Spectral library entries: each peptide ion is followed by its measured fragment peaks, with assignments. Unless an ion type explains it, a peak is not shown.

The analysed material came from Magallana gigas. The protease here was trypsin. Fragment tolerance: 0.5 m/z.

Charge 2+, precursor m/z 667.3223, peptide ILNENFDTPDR
199.2 74 a2
227.2 115 b2
341.3 73 b3
387.3 709 y3
388.3 73 y3 M+1
470.3 104 b4
488.3 617 y4
489.3 67 y4 M+1
554.3 571 y9(2+)
567.3 91 b5-NH3
584.4 144 b5
603.3 567 y5
604.4 174 y5 M+1
611.0 266 y10(2+)
658.6 999 prec-H2O(2+)
714.3 229 b6-NH3
715.3 104 b6-NH3 M+1
731.4 173 b6
750.4 373 y6
751.4 127 y6 M+1
829.5 77 b7-NH3
846.5 289 b7
847.5 121 b7 M+1
864.4 469 y7
865.4 141 y7 M+1
929.5 99 b8-H2O
930.4 195 b8-NH3
931.6 77 b8-NH3 M+1
947.5 245 b8
948.5 136 b8 M+1
993.4 193 y8
994.4 121 y8 M+1
1090.5 100 y9-NH3
1107.5 739 y9
1108.4 360 y9 M+1
Conf.: 0.99

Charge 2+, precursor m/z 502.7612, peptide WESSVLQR
288.2 49 a2
299.1 81 b2-NH3
303.3 32 y2
316.2 233 b2
403.2 30 b3
416.3 84 y3
417.3 18 y3 M+1
462.3 28 a4
494.0 999 prec-H2O(2+)
494.7 296 prec-NH3(2+)
515.3 28 y4
561.3 27 a5
589.3 29 b5
602.4 56 y5
689.4 591 y6
690.4 190 y6 M+1
818.5 28 y7
819.3 16 y7 M+1
Conf.: 0.99

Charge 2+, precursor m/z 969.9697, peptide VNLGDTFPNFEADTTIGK
634.4 39 y6
705.6 59 y7
729.4 61 b7-H2O
730.4 220 b7-NH3
731.4 43 b7-NH3 M+1
747.4 165 b7
748.5 53 b7 M+1
807.1 49 y15(2+)
834.5 63 y8
863.7 190 y16(2+)
961.1 82 prec-H2O(2+)
981.7 47 y9
1088.5 102 b10-NH3
1192.6 999 y11
1193.6 508 y11 M+1
1288.7 69 b12-NH3
1289.7 50 b12-NH3 M+1
1339.7 179 y12
1340.7 118 y12 M+1
1440.8 71 y13
1441.8 72 y13 M+1
1612.8 39 y15
Conf.: 0.90
Could also be: SGETVMSPLWVTYPEDK - 0.05